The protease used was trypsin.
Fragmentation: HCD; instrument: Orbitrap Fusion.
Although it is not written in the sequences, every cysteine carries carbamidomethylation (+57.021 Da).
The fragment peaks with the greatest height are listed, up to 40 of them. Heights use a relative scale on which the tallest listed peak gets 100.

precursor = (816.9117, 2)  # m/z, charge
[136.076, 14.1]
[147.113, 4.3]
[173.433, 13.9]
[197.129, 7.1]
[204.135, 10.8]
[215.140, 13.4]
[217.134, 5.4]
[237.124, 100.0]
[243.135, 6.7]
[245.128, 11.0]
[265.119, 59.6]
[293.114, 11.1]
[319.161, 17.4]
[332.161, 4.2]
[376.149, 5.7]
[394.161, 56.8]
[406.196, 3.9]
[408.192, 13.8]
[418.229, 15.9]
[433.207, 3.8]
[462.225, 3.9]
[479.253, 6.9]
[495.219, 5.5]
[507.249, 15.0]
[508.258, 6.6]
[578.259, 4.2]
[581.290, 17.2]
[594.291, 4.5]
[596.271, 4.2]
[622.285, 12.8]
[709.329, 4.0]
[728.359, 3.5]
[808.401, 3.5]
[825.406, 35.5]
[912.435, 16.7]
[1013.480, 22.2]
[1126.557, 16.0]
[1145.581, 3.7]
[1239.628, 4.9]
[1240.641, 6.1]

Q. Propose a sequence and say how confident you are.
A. TYEILTSPFYVDGK (prob. 99%)

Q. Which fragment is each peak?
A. y1 at 147.113, y2 at 204.135, y3 at 319.161, y4 at 418.229, y5 at 581.290, y6 at 728.359, y7 at 825.406, y8 at 912.435, y9 at 1013.480, y10 at 1126.557, b2 at 265.119, b3 at 394.161, b4 at 507.249, b7 at 808.401, b3-H2O at 376.149, a2 at 237.124, internal-LT-H2O at 197.129, internal-LT at 215.140, internal-PF-CO at 217.134, internal-EI at 243.135, internal-PF at 245.128, internal-YE at 293.114, internal-SPF at 332.161, internal-YEI at 406.196, internal-PFY at 408.192, internal-TSPF at 433.207, internal-PFYVD at 622.285, imm(Y) at 136.076

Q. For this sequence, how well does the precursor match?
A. Computed m/z 816.9114, giving +0.3 ppm error.